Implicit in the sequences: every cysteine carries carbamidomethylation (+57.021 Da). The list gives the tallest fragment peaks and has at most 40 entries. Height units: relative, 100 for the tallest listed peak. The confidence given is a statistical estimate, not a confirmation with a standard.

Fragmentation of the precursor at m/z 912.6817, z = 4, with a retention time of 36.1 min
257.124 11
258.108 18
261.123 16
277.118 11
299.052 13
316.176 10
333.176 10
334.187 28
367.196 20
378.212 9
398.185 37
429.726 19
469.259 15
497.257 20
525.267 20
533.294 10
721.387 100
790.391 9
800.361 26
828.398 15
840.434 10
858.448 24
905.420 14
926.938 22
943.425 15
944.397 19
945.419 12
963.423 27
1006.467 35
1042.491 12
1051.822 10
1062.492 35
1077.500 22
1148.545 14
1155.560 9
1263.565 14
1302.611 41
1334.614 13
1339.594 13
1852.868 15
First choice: M(ox)IHVSTDYVFEGNGTKPYTEFDEIHPVSAYGK - high
Modifications: oxidation on M1 | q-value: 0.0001 | From protein: dTDP-4-dehydrorhamnose reductase (rfbD, C7G9K2) | Species: Roseburia intestinalis | Measured neutral mass: 3646.698 Da | Order not fixed by the main ion series: M1-I2, S5-D7, F10-E11, G12-K16, P17-I24, P26-V27, S28-A29, Y30-K32
Assignments:
m/z 261.123: b2
m/z 277.118: internal FE
m/z 334.187: b3-CH4SO
m/z 367.196: y3
m/z 398.185: b3
m/z 429.726: y8++
m/z 469.259: a4
m/z 497.257: b4
m/z 525.267: y5
m/z 721.387: y7
m/z 800.361: b7
m/z 840.434: y8-H2O
m/z 858.448: y8
m/z 926.938: y16++
m/z 945.419: b8-H2O
m/z 963.423: b8
m/z 1062.492: b9
m/z 1155.560: y21++
m/z 1334.614: y24-NH3++
m/z 1852.868: y16

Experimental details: Sample origin: Roseburia intestinalis L1-82. Mid-exponential cultures; bead-beating lysis, TCA precipitation, SDS-PAGE cut into five slices, in-gel tryptic digestion, C18 ZipTip desalting; nanoLC-MS/MS on Q Exactive; MaxQuant label-free quantification. The sample: strain: L1-82; genome: PRJNA30005; medium: YCFA with 0.5% glucose; time: mid-exponential phase. For digestion, trypsin was used. Recorded with HCD fragmentation (instrument: Q Exactive).